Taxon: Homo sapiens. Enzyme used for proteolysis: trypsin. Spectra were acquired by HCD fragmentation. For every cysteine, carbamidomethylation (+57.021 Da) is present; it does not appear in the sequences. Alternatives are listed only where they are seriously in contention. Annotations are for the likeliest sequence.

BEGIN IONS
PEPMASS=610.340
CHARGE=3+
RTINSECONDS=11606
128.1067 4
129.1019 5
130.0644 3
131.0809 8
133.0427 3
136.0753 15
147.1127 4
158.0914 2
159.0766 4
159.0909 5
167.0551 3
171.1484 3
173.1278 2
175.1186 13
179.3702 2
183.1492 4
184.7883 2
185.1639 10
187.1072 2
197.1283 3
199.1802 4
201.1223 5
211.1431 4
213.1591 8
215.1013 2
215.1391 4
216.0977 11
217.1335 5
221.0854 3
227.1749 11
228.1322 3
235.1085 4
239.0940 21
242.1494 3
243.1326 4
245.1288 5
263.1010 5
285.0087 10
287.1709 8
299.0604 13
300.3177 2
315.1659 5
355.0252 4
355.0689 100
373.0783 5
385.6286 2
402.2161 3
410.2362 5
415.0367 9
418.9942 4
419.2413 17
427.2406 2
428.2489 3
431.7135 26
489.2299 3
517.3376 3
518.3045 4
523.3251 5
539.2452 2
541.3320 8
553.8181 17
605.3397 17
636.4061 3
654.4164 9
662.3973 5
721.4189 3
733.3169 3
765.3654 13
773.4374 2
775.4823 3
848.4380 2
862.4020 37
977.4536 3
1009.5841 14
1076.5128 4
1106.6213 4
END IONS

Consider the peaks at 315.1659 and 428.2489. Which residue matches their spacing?
Here the gap is 113.0830, a match for leucine or isoleucine (L/I) with its residue mass of 113.0841.

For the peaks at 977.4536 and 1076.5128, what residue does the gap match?
The gap amounts to 99.0592; the matching residue is valine (V) at residue mass 99.0684.

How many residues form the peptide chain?
It contains 17 residues.

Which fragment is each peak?
y1 +R at 175.1186; y3 +PF at 419.2413; y4 +V at 518.3045; y5 +S at 605.3397; y6 +C at 765.3654; y7++ +P at 431.7135; y8 +D at 977.4536; y8++ at 489.2299; y9 +V at 1076.5128; b2 +SA at 159.0766; b3 +G at 216.0977; b4 +V at 315.1659; b5 +L at 428.2489; b6 +L at 541.3320; b7 +L at 654.4164; y1-NH3 at 158.0914; y3-NH3 at 402.2161; b5-H2O at 410.2362; b6-H2O at 523.3251; b7-H2O at 636.4061; a2 at 131.0809; a4 at 287.1709; AGV internal at 228.1322; C(cam) immonium at 133.0427

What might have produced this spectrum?
SAGVLLLVVDPCSVPFR (99%)

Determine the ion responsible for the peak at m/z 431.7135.
For m/z 431.7135, the assignment is y7++: the last 7 residues (PCSVPFR), charge 2+.

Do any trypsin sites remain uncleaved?
Zero.